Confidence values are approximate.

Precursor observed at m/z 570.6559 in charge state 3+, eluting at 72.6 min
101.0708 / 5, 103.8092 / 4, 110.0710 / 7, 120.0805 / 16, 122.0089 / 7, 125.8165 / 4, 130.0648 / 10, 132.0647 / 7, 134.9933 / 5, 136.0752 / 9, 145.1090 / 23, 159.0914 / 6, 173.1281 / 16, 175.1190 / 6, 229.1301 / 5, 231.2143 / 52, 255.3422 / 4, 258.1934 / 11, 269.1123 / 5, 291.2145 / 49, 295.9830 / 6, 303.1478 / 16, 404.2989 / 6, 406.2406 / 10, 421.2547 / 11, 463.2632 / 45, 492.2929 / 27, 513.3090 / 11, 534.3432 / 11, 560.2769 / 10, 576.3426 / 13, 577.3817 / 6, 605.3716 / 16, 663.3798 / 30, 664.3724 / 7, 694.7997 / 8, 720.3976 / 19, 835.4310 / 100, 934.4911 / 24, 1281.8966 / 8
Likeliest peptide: (+144.10)-LYALDDVLSLGN(+0.98)K(+144.10) (99%)
Formula: C72[13C]6H128N16[15N]2O24
Calculated mass: 1708.9491 Da
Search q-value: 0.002
Precursor neutral mass: 1708.946 Da
Marked peaks: 136.0752: immonium Y, 145.1090: whole tag, 258.1934: b1, 291.2145: y1, 406.2406: y2, 421.2547: b2, 463.2632: y3, 492.2929: b3, 576.3426: y4, 577.3817: a4, 605.3716: b4, 663.3798: y5, 720.3976: b5, 835.4310: b6, 934.4911: b7

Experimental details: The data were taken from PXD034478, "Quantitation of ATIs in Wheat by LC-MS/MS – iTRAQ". Species in the dataset: Triticum aestivum and Triticum turgidum subsp. durum. Recorded for this sample: material: wholemeal flour (grain); extract: total extractable protein (50% 1-propanol, Tris-HCl, DTT), tryptic peptides; itraq mix: control cultivar (114, 116) and ATI-silenced line (115, 117). Peptides were produced with trypsin as the protease. Acquired on Q Exactive HF.